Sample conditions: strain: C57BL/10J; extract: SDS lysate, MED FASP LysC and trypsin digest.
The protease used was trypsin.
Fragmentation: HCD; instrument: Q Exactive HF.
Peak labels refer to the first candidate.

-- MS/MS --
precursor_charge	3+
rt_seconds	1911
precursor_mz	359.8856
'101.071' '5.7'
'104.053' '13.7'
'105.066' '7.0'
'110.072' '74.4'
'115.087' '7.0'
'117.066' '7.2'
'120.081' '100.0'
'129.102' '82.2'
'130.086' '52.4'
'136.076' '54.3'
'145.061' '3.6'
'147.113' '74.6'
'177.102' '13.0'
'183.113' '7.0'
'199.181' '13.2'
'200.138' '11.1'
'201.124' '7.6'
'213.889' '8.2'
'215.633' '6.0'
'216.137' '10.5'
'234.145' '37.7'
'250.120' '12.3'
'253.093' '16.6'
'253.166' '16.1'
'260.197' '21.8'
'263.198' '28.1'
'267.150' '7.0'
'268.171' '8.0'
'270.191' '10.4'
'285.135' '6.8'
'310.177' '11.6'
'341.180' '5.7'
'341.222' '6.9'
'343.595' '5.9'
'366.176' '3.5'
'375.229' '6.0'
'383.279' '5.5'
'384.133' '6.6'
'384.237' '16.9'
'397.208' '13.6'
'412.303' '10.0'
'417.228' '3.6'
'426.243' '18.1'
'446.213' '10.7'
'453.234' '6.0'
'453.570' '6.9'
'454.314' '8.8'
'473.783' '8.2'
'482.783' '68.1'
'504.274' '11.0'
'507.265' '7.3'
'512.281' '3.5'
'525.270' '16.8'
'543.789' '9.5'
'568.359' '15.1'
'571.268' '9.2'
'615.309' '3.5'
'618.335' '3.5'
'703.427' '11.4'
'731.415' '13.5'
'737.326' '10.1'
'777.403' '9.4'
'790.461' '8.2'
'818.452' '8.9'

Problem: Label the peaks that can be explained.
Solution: 147.11 (y(1) +K), 234.15 (y(2) +S), 397.21 (y(3) +Y), 525.27 (y(5) +GA), 426.24 (y(8)++ +RAV), 482.78 (y(9)++ +I), 383.28 (b(3) +IIR), 454.31 (b(4) +A), 341.22 (b(7)++ +VGA), 129.10 (y(1)-H2O), 130.09 (y(1)-NH3), 216.14 (y(2)-H2O), 473.78 (y(9)-H2O++), 199.18 (a(2)), 384.24 (int. RAVG), 136.08 (imm(Y))

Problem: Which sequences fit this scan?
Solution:
1. IIRAVGAYSK	99%

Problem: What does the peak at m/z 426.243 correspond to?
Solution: Ion: y(8)++. m/z: 426.243. Corresponds to the last 8 residues (RAVGAYSK), charge 2+.